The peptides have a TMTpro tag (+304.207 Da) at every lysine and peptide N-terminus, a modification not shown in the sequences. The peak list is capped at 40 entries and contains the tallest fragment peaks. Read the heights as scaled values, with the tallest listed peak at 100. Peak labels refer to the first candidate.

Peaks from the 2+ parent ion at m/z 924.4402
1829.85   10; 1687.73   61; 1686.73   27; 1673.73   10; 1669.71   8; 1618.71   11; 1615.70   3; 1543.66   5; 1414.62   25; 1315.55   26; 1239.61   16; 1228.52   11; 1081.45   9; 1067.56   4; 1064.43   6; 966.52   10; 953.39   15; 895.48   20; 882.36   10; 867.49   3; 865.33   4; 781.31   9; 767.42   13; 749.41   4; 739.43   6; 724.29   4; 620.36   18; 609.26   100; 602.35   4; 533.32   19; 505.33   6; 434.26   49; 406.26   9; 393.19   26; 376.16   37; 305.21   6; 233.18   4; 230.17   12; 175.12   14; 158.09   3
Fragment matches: 175.12 y1, 393.19 y2, 609.26 y4, 724.29 y5, 781.31 y6, 882.36 y7, 953.39 y8, 1081.45 y9, 1228.52 y10, 1315.55 y11, 1414.62 y12, 434.26 b1, 533.32 b2, 620.36 b3, 767.42 b4, 895.48 b5, 966.52 b6, 1067.56 b7, 1239.61 b9, 158.09 y1-NH3, 376.16 y2-NH3, 865.33 y7-NH3, 1064.43 y9-NH3, 602.35 b3-H2O, 749.41 b4-H2O, 406.26 a1, 505.33 a2, 739.43 a4, 867.49 a5, 305.21 tag ion
Proposed peptide: EVSFQATGDSEW[+31.9898]R
Confidence: 0.90
Other contenders: nothing close
PTMs: dioxidation on W12 | Molecular formula: C73[13C]7H119N19[15N]2O29 | Theoretical neutral mass: 1846.8658 Da | Share of listed intensity explained: 76% | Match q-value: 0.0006 | Taxon: Mus musculus

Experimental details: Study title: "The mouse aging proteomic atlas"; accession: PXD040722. The biological source of the sample is Mus musculus. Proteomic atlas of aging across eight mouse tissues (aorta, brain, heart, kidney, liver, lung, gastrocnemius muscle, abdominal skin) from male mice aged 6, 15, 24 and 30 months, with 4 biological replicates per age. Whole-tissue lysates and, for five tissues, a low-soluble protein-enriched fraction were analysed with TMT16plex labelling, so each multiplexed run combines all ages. Conditions of this sample: strain: C57BL/6J; genotype: wild type; mixed in run: ages 6, 15, 24 and 30 months. Digested with trypsin. Mass spectrometer used: Orbitrap Fusion Lumos.